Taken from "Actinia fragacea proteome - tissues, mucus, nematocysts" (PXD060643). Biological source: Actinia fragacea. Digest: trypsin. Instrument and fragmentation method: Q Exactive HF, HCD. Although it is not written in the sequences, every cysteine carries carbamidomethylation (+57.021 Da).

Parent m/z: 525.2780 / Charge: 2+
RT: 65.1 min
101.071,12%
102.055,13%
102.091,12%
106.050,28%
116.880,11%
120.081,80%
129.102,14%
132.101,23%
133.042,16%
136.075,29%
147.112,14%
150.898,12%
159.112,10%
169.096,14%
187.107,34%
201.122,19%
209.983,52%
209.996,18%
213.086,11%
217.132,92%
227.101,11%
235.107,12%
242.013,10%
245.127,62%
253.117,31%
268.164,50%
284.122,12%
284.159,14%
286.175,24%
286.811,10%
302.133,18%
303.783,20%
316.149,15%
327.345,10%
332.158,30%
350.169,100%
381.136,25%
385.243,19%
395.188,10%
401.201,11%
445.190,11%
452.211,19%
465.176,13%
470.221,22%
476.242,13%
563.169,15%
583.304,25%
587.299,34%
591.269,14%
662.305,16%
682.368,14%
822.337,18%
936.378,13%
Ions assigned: y1 (106.050), imm. F (120.081), a2 (159.112), b2-H2O (169.096), b2 (187.107), y2-H2O (235.107), y2 (253.117), b3-H2O (268.164), VSD-H2O internal (284.122), b3 (286.175), VSD internal (302.133), SDI internal (316.149), y3-H2O (332.158), y3 (350.169), b4 (385.243), VVSD internal (401.201), b6 (587.299), b7-H2O (682.368)
Matches: {"VSVVSDIPFS": "99%"}
Modified residues: none
Share of listed intensity explained: 43%
Cleavages seen: 7 of 9
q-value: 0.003
Protein match: Large ribosomal subunit protein eL22 (LOC116301760, A0A6P8IIW2)
Peptide ends: one end was not made by the enzyme